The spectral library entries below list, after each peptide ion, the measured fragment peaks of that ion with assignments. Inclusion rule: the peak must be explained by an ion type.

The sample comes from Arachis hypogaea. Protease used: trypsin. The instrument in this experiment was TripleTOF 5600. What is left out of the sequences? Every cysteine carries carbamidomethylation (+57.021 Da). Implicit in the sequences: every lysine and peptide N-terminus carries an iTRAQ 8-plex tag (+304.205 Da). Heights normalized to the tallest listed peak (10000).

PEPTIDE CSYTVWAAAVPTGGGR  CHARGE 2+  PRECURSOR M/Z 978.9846
<305.21, 3117> = whole tag
<346.18, 4852> = y4
<437.25, 2716> = a1
<465.25, 5731> = b1
<527.27, 6802> = y6-NH3
<534.25, 1546> = b2-H2O
<544.29, 10000> = y6
<552.29, 3634> = b2
<643.34, 3240> = y7
<687.35, 2199> = a3
<714.39, 4595> = y8
<785.44, 5466> = y9
<816.40, 5326> = b4
<856.48, 4447> = y10
<897.46, 2585> = b5-H2O
<915.43, 3634> = b5
<970.02, 3658> = prec-H2O++
<1042.56, 9402> = y11
<1101.54, 7165> = b6
<1141.62, 7248> = y12
<1242.64, 4338> = y13
<1243.60, 2612> = b8
<1314.67, 3401> = b9
<1413.72, 3255> = b10
<1492.74, 3952> = y15
Estimated probability: 99%

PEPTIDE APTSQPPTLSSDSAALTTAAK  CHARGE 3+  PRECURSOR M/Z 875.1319
<278.15, 2071> = internal-PPT-H2O
<296.16, 2502> = internal-PPT
<376.25, 10000> = b1
<451.32, 5411> = y1
<522.35, 5822> = y2
<556.34, 2078> = b3-H2O
<593.38, 5517> = y3
<633.39, 1771> = a4
<661.38, 1661> = b4
<676.42, 1757> = y4-H2O
<694.44, 4718> = y4
<761.44, 5470> = y13-H2O++
<771.43, 5741> = b5-H2O
<789.45, 9142> = b5
<795.49, 3711> = y5
<908.57, 3705> = y6
<979.61, 3527> = y7
<1050.61, 1750> = y8
<1197.69, 6420> = b9
Estimated probability: 99%

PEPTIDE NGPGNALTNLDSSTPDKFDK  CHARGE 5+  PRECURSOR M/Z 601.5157
<305.21, 3499> = whole tag
<419.26, 5540> = b1
<451.32, 9899> = y1
<459.25, 1622> = b2-NH3
<476.28, 10000> = b2
<548.33, 1844> = y2-H2O
<573.36, 1642> = y4++
<630.35, 2504> = b4
<727.37, 2553> = b5-NH3
<744.39, 2467> = b5
<797.43, 2774> = b6-H2O
<815.45, 2061> = b6
<928.52, 2855> = b7
<1260.74, 1487> = y5
Estimated probability: 99%